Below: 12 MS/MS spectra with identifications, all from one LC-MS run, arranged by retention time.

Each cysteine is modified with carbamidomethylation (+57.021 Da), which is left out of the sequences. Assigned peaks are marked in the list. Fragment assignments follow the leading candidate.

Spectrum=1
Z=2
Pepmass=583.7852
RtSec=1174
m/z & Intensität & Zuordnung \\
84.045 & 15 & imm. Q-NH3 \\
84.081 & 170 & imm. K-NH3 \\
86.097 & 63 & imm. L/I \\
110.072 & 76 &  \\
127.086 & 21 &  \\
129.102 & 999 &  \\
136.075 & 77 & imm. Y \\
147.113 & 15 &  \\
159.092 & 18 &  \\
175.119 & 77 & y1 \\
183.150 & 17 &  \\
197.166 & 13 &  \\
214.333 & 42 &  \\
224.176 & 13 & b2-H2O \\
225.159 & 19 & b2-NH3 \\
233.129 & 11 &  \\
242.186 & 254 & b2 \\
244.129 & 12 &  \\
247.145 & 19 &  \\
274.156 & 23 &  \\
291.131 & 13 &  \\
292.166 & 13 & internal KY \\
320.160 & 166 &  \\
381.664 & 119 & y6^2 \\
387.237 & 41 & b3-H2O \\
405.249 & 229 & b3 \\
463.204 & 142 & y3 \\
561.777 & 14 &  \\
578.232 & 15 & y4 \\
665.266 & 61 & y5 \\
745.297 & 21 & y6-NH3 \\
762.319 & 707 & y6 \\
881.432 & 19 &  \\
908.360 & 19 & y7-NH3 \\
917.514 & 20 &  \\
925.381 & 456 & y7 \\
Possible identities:
1. LKYPSDCQR | 0.99
Bond coverage: 6 of 8
Measured neutral mass: 1165.556 Da

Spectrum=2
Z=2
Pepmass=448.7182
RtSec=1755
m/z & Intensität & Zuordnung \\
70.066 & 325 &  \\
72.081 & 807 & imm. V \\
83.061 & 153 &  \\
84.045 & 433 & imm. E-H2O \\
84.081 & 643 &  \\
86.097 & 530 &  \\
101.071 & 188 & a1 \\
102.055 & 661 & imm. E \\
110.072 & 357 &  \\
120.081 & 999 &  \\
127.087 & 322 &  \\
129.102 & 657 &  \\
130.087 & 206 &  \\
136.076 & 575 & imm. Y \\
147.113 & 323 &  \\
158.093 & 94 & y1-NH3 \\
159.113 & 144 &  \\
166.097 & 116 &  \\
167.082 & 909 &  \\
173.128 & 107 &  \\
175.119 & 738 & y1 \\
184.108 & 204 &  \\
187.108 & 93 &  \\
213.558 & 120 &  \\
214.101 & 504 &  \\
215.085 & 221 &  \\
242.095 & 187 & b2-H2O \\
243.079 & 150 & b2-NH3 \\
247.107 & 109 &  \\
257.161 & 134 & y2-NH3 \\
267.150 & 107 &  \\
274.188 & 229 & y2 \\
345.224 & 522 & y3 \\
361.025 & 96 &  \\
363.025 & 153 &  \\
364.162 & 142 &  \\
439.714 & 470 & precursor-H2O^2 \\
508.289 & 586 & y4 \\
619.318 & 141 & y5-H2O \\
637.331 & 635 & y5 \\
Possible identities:
1. QMEYAVR | 0.98
Bond coverage: 5 of 6
Measured neutral mass: 895.422 Da

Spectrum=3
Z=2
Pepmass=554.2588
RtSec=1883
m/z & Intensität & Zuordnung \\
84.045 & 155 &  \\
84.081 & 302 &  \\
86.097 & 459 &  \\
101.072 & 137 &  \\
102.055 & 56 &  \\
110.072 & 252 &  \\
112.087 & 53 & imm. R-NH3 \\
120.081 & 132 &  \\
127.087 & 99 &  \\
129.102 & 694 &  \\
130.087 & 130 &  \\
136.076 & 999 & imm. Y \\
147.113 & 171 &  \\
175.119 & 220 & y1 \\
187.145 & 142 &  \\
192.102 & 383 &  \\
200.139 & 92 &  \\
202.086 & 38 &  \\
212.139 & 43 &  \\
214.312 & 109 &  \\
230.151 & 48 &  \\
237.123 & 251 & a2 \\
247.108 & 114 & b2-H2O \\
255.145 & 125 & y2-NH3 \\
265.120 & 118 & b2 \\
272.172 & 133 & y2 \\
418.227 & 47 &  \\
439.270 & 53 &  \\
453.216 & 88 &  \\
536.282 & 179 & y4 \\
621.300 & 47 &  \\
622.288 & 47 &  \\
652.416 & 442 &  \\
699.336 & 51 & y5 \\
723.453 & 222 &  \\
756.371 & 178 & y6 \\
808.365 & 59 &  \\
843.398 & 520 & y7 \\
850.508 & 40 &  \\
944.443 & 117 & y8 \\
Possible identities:
1. YTSGYYTPR | 0.99
Bond coverage: 7 of 8
Measured neutral mass: 1106.503 Da

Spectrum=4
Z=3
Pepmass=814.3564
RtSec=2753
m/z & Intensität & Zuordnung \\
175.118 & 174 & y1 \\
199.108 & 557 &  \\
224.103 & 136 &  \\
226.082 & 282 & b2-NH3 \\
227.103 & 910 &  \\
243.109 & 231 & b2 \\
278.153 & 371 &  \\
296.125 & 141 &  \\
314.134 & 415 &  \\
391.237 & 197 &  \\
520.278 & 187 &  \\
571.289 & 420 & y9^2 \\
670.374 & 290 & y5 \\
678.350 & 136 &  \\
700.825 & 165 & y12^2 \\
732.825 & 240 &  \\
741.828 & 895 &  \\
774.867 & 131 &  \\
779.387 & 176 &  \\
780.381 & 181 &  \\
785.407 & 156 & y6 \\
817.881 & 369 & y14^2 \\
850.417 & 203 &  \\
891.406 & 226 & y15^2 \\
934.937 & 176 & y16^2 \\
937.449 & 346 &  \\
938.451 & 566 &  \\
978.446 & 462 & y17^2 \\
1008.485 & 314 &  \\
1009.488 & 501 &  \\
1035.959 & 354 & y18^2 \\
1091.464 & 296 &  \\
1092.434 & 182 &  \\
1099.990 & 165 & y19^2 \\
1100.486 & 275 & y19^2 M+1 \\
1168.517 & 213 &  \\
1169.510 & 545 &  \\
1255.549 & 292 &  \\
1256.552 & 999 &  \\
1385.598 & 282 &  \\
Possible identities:
1. NQQDSSFSFSGDQIDDNQPRR | 0.90
Bond coverage: 11 of 20
Measured neutral mass: 2440.047 Da

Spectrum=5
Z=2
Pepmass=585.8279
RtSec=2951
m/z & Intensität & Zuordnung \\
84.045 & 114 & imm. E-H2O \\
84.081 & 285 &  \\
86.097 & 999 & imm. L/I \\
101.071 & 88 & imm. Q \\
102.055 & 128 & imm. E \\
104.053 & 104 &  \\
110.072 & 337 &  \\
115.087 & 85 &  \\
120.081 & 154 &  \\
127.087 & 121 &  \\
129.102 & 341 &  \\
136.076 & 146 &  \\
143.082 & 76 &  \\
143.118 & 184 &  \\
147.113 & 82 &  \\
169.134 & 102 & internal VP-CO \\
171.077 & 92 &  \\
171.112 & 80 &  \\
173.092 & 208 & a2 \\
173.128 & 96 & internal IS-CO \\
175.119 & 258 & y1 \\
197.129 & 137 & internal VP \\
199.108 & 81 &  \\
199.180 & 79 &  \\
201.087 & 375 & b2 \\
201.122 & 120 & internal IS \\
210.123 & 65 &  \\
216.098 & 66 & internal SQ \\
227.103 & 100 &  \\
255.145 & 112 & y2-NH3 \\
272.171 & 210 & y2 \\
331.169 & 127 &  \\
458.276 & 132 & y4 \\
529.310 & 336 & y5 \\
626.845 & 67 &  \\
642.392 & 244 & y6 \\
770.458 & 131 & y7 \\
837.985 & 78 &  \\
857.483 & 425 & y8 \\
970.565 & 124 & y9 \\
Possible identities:
1. AEISQLASVPR | 0.99
Bond coverage: 8 of 10
Measured neutral mass: 1169.641 Da

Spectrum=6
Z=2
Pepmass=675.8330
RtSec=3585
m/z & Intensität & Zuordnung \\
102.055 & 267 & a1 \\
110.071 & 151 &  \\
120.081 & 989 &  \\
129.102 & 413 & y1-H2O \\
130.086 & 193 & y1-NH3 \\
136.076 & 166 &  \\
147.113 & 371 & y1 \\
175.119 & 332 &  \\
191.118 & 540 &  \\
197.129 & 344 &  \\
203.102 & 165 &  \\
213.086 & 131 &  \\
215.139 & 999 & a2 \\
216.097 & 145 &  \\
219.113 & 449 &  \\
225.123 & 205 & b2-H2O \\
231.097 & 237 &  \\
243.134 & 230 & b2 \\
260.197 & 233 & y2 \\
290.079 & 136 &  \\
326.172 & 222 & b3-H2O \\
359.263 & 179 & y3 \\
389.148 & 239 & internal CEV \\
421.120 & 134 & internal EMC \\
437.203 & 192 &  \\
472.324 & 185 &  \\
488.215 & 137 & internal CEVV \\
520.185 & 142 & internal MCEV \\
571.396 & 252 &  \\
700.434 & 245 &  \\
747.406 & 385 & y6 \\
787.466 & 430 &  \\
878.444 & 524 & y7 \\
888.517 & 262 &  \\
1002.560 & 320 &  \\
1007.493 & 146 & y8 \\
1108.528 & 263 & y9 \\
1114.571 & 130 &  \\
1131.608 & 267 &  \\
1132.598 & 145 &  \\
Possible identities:
1. ELTEMCEVVIK | 0.99
Bond coverage: 7 of 10
Measured neutral mass: 1349.651 Da
Probably mixed in: FAENTSEVLALR, 2+, precursor 675.36. Ions: 175.119: y1, 219.113: b2, 472.324: y4, 700.434: y6, 787.466: y7, 888.517: y8, 1002.560: y9

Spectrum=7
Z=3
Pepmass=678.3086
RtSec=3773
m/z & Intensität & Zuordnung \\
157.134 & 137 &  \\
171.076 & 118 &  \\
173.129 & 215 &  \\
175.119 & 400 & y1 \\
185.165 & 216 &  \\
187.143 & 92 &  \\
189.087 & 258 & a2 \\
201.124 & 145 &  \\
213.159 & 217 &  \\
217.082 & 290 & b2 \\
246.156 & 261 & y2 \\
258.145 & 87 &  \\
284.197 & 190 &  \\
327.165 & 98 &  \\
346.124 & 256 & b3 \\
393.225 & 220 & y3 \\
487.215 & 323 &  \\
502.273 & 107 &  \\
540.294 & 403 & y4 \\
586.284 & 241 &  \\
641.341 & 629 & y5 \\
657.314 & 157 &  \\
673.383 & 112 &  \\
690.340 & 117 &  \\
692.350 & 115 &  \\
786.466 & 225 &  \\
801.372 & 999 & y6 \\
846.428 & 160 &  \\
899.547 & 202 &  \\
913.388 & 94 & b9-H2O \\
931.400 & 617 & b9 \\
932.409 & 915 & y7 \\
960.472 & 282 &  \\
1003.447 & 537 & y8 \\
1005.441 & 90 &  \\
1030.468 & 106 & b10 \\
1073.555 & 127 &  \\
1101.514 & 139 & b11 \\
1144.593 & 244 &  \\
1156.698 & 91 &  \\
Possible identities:
1. SEEVKDGGEVAMCTFFAR | 0.99
Bond coverage: 11 of 17
Measured neutral mass: 2031.904 Da

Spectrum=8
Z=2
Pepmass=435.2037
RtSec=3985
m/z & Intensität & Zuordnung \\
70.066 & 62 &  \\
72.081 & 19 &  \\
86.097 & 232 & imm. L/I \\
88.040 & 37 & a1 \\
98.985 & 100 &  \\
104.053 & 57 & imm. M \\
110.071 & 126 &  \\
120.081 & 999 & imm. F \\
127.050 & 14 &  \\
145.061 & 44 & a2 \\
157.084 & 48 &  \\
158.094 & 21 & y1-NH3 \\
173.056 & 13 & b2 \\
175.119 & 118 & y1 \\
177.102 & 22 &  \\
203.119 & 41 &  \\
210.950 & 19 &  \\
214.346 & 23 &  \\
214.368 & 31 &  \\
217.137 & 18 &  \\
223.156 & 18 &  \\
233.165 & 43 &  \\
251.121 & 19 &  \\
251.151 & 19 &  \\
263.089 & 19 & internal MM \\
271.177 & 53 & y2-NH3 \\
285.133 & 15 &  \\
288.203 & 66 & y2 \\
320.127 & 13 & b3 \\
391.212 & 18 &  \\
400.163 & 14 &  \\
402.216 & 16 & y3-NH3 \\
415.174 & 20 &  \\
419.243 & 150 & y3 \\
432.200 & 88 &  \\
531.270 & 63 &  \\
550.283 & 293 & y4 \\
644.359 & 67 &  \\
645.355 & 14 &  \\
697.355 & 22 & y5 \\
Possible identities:
1. DGFMMLR | 0.99
Bond coverage: 5 of 6
Measured neutral mass: 868.393 Da

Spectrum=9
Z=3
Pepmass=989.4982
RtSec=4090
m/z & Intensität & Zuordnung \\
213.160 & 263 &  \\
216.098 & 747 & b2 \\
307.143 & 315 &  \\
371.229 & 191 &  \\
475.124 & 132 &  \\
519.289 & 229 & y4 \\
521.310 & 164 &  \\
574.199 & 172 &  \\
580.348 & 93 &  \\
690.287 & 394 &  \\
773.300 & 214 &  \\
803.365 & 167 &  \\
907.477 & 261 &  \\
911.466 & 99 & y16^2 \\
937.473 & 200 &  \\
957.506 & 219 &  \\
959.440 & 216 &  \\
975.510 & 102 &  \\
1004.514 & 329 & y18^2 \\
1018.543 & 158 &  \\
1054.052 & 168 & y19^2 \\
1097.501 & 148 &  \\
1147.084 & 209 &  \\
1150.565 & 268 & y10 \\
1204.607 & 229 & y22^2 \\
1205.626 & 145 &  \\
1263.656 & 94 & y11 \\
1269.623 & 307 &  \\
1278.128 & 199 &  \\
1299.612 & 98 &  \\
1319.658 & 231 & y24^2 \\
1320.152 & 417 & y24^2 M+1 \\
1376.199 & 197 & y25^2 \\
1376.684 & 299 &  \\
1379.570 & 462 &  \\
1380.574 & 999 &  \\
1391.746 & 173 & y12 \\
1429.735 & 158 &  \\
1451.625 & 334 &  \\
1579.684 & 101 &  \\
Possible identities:
1. SQLTEDSVVSVSDLDKLSQTSLDSEKR | 0.90
Bond coverage: 10 of 26
Measured neutral mass: 2965.473 Da

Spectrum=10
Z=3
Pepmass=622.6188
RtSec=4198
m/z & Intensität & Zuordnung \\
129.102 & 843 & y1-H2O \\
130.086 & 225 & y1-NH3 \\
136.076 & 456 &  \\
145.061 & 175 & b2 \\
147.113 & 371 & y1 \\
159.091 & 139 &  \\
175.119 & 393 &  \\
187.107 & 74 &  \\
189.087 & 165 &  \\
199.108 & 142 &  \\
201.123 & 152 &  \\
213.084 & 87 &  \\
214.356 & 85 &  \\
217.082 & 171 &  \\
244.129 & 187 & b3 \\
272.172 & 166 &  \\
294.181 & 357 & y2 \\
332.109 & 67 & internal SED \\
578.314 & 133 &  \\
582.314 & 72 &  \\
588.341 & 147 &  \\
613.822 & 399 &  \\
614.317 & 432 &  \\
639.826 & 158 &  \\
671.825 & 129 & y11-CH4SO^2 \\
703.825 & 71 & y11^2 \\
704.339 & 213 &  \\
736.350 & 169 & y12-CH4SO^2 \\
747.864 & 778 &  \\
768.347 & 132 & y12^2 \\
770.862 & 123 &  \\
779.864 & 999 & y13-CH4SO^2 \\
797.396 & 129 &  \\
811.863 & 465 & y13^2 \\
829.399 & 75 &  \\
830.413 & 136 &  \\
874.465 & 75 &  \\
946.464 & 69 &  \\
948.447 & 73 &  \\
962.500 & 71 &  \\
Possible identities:
1. SGVSEDALREFSM[+15.9949]M[+15.9949]FK | 0.90
Bond coverage: 6 of 15
Measured neutral mass: 1864.835 Da

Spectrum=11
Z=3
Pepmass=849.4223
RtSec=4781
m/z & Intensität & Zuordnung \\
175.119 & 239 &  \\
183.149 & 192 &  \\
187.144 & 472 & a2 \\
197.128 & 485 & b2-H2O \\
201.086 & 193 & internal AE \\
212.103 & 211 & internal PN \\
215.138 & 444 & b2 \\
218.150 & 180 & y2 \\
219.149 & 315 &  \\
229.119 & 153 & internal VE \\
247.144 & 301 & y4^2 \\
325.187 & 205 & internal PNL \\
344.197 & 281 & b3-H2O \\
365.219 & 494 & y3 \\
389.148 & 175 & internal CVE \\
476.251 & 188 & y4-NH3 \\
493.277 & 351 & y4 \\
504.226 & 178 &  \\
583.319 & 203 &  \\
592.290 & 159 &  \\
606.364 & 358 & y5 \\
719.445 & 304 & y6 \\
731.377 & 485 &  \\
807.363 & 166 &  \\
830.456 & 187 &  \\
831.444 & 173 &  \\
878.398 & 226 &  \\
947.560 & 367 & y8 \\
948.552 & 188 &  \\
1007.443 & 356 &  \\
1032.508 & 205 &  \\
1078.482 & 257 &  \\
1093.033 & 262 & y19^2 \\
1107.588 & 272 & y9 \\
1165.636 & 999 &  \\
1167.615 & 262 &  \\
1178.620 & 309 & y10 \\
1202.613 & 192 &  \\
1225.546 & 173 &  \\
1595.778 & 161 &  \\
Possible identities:
1. LTFPNLEHTDAEACVELLQFAK | 0.90
Bond coverage: 10 of 21
Measured neutral mass: 2545.245 Da

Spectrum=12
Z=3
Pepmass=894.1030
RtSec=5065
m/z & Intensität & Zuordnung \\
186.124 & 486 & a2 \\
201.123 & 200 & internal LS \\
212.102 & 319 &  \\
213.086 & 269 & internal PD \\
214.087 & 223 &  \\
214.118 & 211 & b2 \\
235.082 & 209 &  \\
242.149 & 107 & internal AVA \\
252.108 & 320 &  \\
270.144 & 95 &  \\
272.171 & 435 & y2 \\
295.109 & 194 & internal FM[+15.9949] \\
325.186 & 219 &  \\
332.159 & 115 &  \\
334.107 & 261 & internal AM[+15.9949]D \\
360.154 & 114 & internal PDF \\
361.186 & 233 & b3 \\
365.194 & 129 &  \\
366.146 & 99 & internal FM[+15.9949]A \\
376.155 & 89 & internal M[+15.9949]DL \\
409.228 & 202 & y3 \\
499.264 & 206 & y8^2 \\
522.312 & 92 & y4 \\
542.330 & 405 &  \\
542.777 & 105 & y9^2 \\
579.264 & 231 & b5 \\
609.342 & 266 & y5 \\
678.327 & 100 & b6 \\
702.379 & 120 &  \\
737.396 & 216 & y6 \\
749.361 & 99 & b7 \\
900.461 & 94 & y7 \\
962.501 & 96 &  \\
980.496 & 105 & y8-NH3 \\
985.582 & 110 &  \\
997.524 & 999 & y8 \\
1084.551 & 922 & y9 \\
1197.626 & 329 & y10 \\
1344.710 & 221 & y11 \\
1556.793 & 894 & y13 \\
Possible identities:
1. NVFM[+15.9949]AVAM[+15.9949]DLPDFLSPYQSIHPR | 0.99
Bond coverage: 16 of 22
Measured neutral mass: 2679.287 Da

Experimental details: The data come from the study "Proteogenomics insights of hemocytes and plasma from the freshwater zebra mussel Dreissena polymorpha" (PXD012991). The material is from Dreissena polymorpha. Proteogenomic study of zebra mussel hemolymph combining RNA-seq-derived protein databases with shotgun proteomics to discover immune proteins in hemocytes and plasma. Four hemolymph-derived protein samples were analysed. Peptides were generated by digestion with trypsin. Which instrument? Q Exactive.